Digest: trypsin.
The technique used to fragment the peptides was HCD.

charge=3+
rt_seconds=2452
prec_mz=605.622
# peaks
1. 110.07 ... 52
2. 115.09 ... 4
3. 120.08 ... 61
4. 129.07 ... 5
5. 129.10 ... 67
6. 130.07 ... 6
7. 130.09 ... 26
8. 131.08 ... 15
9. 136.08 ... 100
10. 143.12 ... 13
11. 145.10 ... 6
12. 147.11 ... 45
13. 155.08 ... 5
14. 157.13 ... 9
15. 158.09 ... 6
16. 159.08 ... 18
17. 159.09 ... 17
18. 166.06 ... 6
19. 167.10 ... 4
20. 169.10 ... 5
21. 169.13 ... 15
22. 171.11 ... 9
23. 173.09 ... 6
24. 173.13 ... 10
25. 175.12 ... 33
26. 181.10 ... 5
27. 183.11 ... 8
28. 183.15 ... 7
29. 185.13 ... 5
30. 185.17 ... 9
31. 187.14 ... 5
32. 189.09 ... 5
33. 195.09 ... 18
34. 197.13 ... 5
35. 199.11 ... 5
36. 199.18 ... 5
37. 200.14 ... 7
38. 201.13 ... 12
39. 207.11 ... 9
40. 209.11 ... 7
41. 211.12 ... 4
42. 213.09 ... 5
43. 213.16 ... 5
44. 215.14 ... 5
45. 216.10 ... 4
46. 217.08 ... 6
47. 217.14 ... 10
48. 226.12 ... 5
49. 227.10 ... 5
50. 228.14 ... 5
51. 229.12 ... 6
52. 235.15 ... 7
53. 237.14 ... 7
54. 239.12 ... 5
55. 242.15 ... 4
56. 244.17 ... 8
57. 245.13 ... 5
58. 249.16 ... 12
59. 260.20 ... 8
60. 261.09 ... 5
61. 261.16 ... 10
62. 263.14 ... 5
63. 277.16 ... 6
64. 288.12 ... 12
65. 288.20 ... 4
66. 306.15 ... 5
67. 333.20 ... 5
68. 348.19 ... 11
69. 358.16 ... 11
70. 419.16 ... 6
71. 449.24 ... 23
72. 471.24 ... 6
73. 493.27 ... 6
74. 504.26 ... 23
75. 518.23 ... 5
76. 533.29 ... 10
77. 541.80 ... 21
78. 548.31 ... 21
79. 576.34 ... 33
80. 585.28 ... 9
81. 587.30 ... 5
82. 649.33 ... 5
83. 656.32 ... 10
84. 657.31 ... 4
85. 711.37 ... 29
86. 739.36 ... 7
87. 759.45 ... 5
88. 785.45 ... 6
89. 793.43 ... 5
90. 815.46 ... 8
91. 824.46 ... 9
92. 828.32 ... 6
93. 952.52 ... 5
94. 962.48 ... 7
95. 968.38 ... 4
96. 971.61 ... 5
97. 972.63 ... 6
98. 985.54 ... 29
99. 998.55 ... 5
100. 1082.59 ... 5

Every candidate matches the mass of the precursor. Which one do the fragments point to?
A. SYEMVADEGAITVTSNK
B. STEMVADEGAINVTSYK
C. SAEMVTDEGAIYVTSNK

Answer: C
Matched ions (b and y): 6 for A, 6 for B and 14 for C.

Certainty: 99%
Interpreted peaks: 136.08 [Y immonium] | 129.10 [y1-H2O] | 147.11 [y1] | 711.37 [y6] | 130.09 [y1-NH3] | 449.24 [y4] | 548.31 [y5] | 159.08 [b2] | 131.08 [y2^2] | 288.12 [b3] | 348.19 [y3] | 261.16 [y2] | 824.46 [y7] | 419.16 [b4] | 518.23 [b5] | 649.33 [y12^2] | 952.52 [y9] | 242.15 [int. GAI]